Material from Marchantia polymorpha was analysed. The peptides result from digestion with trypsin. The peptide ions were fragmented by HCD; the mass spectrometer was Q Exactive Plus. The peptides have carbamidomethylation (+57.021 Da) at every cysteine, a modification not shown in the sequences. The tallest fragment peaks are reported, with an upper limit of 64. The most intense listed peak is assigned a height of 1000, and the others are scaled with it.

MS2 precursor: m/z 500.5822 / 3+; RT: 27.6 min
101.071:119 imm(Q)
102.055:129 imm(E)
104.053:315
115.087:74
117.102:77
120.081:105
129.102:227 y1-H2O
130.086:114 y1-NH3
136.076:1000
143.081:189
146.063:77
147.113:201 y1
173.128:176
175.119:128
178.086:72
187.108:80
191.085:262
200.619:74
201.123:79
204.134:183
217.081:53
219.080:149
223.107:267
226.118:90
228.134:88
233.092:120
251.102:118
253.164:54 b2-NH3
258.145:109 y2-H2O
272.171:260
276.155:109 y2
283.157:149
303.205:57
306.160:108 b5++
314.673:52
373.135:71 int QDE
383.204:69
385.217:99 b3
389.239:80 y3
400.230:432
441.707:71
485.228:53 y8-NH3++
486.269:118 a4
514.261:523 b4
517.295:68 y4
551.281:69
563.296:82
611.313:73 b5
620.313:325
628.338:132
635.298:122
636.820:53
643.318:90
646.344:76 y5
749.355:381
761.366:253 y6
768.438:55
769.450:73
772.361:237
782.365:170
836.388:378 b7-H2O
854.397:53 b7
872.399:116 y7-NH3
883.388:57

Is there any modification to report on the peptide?
No, none.

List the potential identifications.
{"LRDEPQDEQIEK": "99%"}

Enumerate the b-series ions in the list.
b3, b4, b5 and b7.

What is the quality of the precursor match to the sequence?
From the calculated m/z, 500.5827, an error of -1.1 ppm follows.

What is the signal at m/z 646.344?
At m/z 646.344: y5, corresponding to the last 5 residues (EQIEK), charge 1+.

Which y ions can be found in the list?
y1, y2, y3, y4, y5 and y6.